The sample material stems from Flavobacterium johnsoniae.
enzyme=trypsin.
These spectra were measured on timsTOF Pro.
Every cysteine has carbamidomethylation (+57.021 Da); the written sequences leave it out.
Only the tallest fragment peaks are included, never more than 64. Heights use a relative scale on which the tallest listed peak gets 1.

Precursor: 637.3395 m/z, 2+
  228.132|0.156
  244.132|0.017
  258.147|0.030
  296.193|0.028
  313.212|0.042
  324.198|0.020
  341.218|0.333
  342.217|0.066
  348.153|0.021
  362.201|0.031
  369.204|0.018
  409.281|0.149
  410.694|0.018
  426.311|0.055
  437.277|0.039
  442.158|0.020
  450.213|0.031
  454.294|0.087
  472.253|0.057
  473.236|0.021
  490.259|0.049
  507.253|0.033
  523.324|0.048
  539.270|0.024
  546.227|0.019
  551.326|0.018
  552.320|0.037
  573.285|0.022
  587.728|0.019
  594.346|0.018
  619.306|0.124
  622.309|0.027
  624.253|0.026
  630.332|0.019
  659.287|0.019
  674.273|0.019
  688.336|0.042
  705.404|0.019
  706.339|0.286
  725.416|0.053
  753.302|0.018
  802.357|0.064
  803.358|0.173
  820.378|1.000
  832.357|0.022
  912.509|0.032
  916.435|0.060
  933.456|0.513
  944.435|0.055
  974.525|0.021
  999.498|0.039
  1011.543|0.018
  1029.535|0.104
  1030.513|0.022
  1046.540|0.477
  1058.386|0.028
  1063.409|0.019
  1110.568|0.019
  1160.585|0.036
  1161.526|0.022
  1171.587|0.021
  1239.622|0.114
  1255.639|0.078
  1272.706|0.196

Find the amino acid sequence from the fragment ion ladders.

A precursor at m/z 637.3395 with charge 2+ means a neutral mass of 1272.664 Da.

y series, read from the C-terminus, beginning at water plus a proton (19.018):
y? 362.201: +343.183 = a gap of unknown composition
y? 490.259: +128.058 = Q
y? 619.306: +129.047 = E
y? 706.339: +87.033 = S
y? 820.378: +114.039 = N
y? 933.456: +113.078 = L/I
y? 1046.540: +113.084 = L/I
y? 1160.585: +114.045 = N
Remainder from the last y ion to MH+: 113.09 = L/I

b series from the N-terminal end, starting value H+ (1.007):
b2 228.132: +227.125 = possibly A + R, or L/I + N, or Q + V (order not shown)
b3 341.218: +113.086 = L/I
b4 454.294: +113.076 = L/I
b? 999.498: +545.204 = a gap of unknown composition
Mass difference, last b ion to MH+ minus H2O: 256.16 = possibly K + Q (order not shown)

From b 999.498, y 362.201 and the neutral mass: 87.02 = S

So far the sequence reads LNLLNSEQS{256.16}, with masses in place of the unread parts. Mass does not tell L from I, so L stands for either.

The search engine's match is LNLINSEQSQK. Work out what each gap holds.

QK accounts for the 256.16 gap (calc. 256.154).
The peptide's calculated mass is 1272.667 Da.

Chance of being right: 99%
Ions assigned:
228.132 b(2)
258.147 y(2)-17
324.198 b(3)-17
341.218 b(3)
362.201 y(3)
410.694 y(7)^2
437.277 b(4)-17
454.294 b(4)
472.253 y(4)-18
473.236 y(4)-17
490.259 y(4)
551.326 b(5)-17
619.306 y(5)
688.336 y(6)-18
706.339 y(6)
802.357 y(7)-18
803.358 y(7)-17
820.378 y(7)
916.435 y(8)-17
933.456 y(8)
999.498 b(9)
1029.535 y(9)-17
1046.540 y(9)
1160.585 y(10)